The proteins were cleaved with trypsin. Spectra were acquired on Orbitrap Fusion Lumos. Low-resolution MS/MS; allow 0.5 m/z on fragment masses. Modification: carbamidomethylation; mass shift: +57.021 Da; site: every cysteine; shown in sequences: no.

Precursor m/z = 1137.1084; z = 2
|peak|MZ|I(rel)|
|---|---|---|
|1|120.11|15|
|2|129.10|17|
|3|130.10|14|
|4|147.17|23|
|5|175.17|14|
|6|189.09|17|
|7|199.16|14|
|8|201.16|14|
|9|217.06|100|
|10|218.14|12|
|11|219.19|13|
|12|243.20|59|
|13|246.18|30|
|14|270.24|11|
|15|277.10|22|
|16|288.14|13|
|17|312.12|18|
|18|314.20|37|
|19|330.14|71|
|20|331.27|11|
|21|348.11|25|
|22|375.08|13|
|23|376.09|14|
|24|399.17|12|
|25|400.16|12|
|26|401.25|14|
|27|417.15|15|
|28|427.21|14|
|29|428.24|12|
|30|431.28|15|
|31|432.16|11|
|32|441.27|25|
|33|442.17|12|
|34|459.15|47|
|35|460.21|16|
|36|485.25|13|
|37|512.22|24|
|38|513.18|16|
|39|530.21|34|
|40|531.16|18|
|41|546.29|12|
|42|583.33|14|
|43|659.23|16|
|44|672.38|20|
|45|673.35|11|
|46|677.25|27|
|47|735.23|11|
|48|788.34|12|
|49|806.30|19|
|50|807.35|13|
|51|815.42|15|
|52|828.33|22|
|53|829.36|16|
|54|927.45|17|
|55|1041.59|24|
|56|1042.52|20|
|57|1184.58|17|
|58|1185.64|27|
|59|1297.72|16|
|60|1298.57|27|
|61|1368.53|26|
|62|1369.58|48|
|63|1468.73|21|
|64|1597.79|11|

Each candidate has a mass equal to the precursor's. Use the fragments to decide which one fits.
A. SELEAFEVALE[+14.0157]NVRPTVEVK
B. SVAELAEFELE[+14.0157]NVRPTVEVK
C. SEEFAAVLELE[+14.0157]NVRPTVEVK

A = SELEAFEVALE[+14.0157]NVRPTVEVK. The matched b and y ions number 16 for A, 9 for B and 10 for C.

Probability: 0.90
Marked peaks: y1 = 147.17, y2 = 246.18, y3 = 375.08, y6 = 672.38, y7 = 828.33, y8 = 927.45, y9 = 1041.59, y10 = 1184.58, y11 = 1297.72, b2 = 217.06, b3 = 330.14, b4 = 459.15, b5 = 530.21, b6 = 677.25, b7 = 806.30, y1-H2O = 129.10, b3-H2O = 312.12, b5-H2O = 512.22, b6-H2O = 659.23, b7-H2O = 788.34, a2 = 189.09, a4 = 431.28, Imm-F = 120.11, b4 iso1 = 460.21, y6 iso1 = 673.35, b7 iso1 = 807.35, y9 iso1 = 1042.52